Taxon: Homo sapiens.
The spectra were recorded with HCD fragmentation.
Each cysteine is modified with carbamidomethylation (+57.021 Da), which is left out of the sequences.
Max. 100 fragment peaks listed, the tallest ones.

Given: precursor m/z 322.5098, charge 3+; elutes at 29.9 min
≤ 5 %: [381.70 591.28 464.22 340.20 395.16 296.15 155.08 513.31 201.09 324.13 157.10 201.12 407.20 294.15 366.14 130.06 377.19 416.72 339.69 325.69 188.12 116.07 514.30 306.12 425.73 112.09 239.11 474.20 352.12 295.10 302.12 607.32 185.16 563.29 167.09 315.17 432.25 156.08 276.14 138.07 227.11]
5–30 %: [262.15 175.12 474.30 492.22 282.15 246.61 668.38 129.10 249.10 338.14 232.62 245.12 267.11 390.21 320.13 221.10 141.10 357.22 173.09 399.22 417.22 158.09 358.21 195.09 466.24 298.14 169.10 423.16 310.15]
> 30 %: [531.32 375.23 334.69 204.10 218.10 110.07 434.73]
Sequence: PAEHGVLSR, probability 0.99
Elemental formula: C41H68N14O13; Precursor error: -1.5 ppm; Matched intensity: 81%; Backbone bonds with an ion: 8 of 8; Organism: Homo sapiens; Order not fixed by the main ion series: none
Assigned peaks:
- immonium H, 110.07
- immonium R-NH3, 112.09
- internal GV-CO, 129.10
- a2+, 141.10
- internal GV, 157.10
- y1-NH3+, 158.09
- internal HG-CO, 167.09
- b2+, 169.10
- internal AE-CO, 173.09
- y1+, 175.12
- y3++, 188.12
- internal HG, 195.09
- internal AE, 201.09
- internal LS, 201.12
- b4++, 218.10
- internal EH-CO, 239.11
- y2-NH3+, 245.12
- b5++, 246.61
- internal EH-H2O, 249.10
- y2+, 262.15
- internal EH, 267.11
- internal HGV, 294.15
- b6++, 296.15
- b3+, 298.14
- internal EHG-H2O, 306.12
- internal AEH-H2O, 320.13
- internal EHG, 324.13
- y6-H2O++, 325.69
- y6++, 334.69
- internal AEH, 338.14
- y3-H2O+, 357.22
- y3-NH3+, 358.21
- y3+, 375.23
- y7-H2O++, 390.21
- internal AEHG, 395.16
- y7++, 399.22
- y8-H2O++, 425.73
- y8++, 434.73
- a5+, 464.22
- b5-H2O+, 474.20
- y4+, 474.30
- b5+, 492.22
- y5-H2O+, 513.31
- y5+, 531.32
- b6+, 591.28
- y6+, 668.38